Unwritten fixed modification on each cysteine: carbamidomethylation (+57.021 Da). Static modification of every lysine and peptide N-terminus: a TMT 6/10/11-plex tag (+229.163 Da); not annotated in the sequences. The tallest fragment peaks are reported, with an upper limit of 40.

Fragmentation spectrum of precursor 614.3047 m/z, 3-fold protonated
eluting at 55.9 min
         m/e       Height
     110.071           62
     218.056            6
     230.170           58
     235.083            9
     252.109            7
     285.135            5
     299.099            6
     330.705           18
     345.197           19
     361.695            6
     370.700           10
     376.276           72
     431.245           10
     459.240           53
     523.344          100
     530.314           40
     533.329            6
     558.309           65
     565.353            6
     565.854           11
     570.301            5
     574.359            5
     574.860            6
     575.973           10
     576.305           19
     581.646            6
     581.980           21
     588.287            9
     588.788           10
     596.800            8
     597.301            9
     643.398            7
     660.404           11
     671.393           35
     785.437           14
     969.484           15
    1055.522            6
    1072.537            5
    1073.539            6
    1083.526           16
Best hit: DNVINS[+79.9663]DNHFK
ID confidence: firm
Lower-ranked matches: none
PTMs: phosphorylation on S6
Formula: C71[13C]8H124N19[15N]2O27P
Calculated mass: 1839.8922 Da
Cleavages seen: 8 of 10
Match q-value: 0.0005
Taxon: Plasmodium falciparum
Residues whose order the peaks leave open: S6-N8
Ions assigned:
110.071,H immonium
230.170,cleaved tag
252.109,int NH
285.135,int HF
330.705,y3++
345.197,b1
376.276,y1
431.245,a2
459.240,b2
523.344,y2
530.314,a3
558.309,b3
581.646,parent-H3PO4+++
643.398,a4
660.404,y3
671.393,b4
785.437,b5
969.484,b7-H3PO4
1072.537,y7-H3PO4
1073.539,y7-H3PO4 iso1
1083.526,b8-H3PO4

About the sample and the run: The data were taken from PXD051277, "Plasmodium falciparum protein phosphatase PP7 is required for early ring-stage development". The sample analysed here came from Plasmodium falciparum 3D7. Sample details: strain: 3D7 DiCre PP7-HA:loxP; material: schizonts (saponin-lysed parasite pellet); medium: RPMI 1640 with Albumax II in human erythrocytes; extract: SMOAC phosphopeptide enrichment, basic reversed-phase fractionation; tmt channels: vehicle (DMSO) vs rapamycin-induced PP7 disruption, 5 each; fraction: fraction 4. Protein cleavage by trypsin. Fragmentation by HCD; spectra measured on Orbitrap Eclipse.